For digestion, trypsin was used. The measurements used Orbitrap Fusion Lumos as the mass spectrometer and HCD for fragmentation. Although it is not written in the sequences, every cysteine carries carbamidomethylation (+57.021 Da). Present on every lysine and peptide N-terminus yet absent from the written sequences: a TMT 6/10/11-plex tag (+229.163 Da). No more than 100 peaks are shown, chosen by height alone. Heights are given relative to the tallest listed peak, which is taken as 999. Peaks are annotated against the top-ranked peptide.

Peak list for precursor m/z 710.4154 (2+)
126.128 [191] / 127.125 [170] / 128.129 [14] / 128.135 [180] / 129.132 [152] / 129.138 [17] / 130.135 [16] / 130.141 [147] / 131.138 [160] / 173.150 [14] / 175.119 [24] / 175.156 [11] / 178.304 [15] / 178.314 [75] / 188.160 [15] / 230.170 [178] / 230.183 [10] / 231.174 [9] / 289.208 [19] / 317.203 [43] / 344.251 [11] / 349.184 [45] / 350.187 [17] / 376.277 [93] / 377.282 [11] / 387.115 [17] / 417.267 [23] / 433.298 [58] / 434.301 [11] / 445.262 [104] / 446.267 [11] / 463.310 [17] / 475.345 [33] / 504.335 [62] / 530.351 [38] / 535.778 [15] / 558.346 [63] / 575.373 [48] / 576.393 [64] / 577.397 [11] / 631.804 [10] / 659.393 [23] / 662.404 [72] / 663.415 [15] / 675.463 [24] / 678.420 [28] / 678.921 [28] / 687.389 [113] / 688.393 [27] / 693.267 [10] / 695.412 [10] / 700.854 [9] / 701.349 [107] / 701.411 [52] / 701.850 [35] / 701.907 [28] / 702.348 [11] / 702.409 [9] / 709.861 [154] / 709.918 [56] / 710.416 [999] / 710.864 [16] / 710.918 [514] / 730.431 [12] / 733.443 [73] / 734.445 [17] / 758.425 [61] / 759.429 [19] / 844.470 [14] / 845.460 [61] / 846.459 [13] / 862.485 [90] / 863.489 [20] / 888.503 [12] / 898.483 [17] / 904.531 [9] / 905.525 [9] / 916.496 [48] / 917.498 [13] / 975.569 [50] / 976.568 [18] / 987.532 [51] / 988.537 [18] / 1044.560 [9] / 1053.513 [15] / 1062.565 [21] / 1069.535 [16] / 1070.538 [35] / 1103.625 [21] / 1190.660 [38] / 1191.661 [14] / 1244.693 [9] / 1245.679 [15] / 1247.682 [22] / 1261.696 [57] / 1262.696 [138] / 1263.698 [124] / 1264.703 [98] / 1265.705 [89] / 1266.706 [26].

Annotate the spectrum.
126.128,tag reporter
127.125,tag reporter
128.129,tag reporter
128.135,tag reporter
129.132,tag reporter
129.138,tag reporter
130.135,tag reporter
130.141,tag reporter
131.138,tag reporter
230.170,tag ion
231.174,tag ion iso1
289.208,a1
317.203,b1
376.277,y1
377.282,y1 iso1
417.267,a2
433.298,y2
434.301,y2 iso1
445.262,b2
446.267,b2 iso1
504.335,y3
530.351,a3
558.346,b3
575.373,y4
659.393,a4
662.404,y5
687.389,b4
688.393,b4 iso1
701.411,precursor-18^2
701.907,precursor-18^2 iso1
702.409,precursor-18^2 iso2
710.416,precursor^2
710.918,precursor^2 iso1
730.431,a5
733.443,y6
734.445,y6 iso1
758.425,b5
759.429,b5 iso1
844.470,y7-18
845.460,b6
846.459,b6 iso1
862.485,y7
863.489,y7 iso1
888.503,a7
898.483,b7-18
916.496,b7
917.498,b7 iso1
975.569,y8
976.568,y8 iso1
987.532,b8
988.537,b8 iso1
1044.560,b9
1103.625,y9

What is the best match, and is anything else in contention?
1) SQLEASAAGK [99%]